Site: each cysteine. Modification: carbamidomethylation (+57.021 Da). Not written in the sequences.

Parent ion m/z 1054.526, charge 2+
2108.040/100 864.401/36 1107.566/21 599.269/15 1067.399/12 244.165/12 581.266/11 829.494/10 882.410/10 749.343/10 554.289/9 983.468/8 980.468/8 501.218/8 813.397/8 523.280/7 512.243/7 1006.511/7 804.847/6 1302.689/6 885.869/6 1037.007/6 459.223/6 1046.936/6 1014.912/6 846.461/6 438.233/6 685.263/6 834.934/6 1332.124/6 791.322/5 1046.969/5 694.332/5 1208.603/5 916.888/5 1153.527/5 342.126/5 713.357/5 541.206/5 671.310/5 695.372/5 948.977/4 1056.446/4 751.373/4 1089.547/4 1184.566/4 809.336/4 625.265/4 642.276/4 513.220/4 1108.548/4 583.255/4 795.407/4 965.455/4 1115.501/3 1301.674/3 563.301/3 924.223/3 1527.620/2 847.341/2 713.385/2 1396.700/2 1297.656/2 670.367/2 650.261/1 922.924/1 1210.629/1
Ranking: {"[-17.0265]-QTLDASLTSTPPAEKPEDPK": "strong"}
Chemical formula: C91H146N22O35 | Explained intensity: 44% | Bond coverage: 8 of 19 | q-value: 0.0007 | From protein: Mitochondrial potassium channel ATP-binding subunit (Abcb8, Q9CXJ4) | Position in protein: 692-711 | Measured neutral mass: 2107.037 Da | Residues the ladder does not order: Q1-A5, P11-E14, K15-D18, P19-K20
Annotation:
244.165,y2
713.385,y6
1107.566,y10
554.289,y10²⁺
1208.603,y11
1396.700,y13
512.243,b5
599.269,b6
813.397,b8
695.372,y6-H2O
1089.547,y10-H2O
581.266,b6-H2O
694.332,b7-H2O
882.410,b9-H2O
983.468,b10-H2O
2108.040,prec

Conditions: The sample derives from Mus musculus. Sample details: material: sperm from caudal epididymis; time: 8 weeks old; multiplexed genotypes: Tmem232 knockout and wild type. Proteins were digested with trypsin. Analysis was carried out on timsTOF Pro. Fragment m/z values are singly charged equivalents where a charge could be assigned, and as recorded otherwise.